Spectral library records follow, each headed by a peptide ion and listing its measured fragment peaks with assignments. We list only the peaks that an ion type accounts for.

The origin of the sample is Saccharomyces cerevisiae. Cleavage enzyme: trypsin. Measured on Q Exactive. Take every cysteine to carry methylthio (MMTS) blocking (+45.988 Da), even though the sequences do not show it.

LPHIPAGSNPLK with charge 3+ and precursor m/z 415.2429
	235.118 100% int(PH)
	86.097 98% imm(L/I)
	783.432 65% y8
	348.202 62% b3
	615.343 45% y6
	357.248 44% y3
	461.285 40% b4
	686.382 30% y7
	223.154 27% int(HI-28)
	110.071 25% imm(H)
	251.149 24% int(HI)
	147.112 23% y1
	433.290 15% a4
	183.149 12% a2
	130.085 12% y1-17
	129.102 12% y1-18
	896.517 11% y9
	392.222 11% y8^2+
	330.191 10% b3-18
	471.289 10% y4
	427.193 9% int(PAGSN)
	445.254 9% int(PHIP)
	211.143 8% b2
	558.323 8% y5
	260.196 7% y2
	765.421 7% y8-18
	356.153 6% int(GSNP)
	207.124 6% int(PH-28)
	279.672 4% b5^2+
	573.313 3% int(PHIPAG)
Estimated confidence: near certain, 99%

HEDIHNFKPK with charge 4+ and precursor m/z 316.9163
	129.102 100% y1-18
	110.071 92% imm(H)
	147.113 36% y1
	244.165 29% y2
	373.663 27% b6^2+
	382.134 24% b3
	120.081 23% imm(F)
	130.086 21% y1-17
	495.217 19% b4
	364.125 17% b3-18
	267.108 12% b2
	385.719 11% y6^2+
	226.154 11% y2-18
	88.040 10% imm(D)
	632.275 8% b5
	252.108 6% int(HN)
	467.222 5% a4
	633.372 5% y5
	101.108 4% imm(K)
	122.587 3% y2^2+
	239.113 3% a2
	447.194 2% b7^2+
Estimated confidence: near certain, 99%

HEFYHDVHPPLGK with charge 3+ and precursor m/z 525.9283
	136.076 100% imm(Y)
	110.072 58% imm(H)
	511.325 52% y5
	129.102 51% y1-18
	120.081 19% imm(F)
	147.113 16% y1
	130.086 9% y1-17
	577.245 7% b4
	414.271 7% y4
	267.107 7% b2
	204.134 7% y2
	415.169 7% b6^2+
	829.326 6% b6
	928.397 5% b7
	186.123 5% y2-18
Estimated confidence: near certain, 99%

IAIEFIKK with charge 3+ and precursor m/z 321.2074
	86.097 100% imm(L/I)
	157.133 35% a2
	129.102 17% y1-18
	120.081 15% imm(F)
	664.401 15% y5
	84.081 11% imm(K-17)
	147.112 9% y1
	275.206 9% y2
	185.127 7% b2
	535.357 6% y4
	130.086 6% y1-17
	277.118 4% int(EF)
	646.391 4% y5-18
	215.138 2% int(IE-28)
	243.134 2% int(IE)
	242.186 2% int(IK)
	84.045 2% imm(E-18)
	388.291 2% y3
	389.246 2% y6^2+
Estimated confidence: near certain, 99%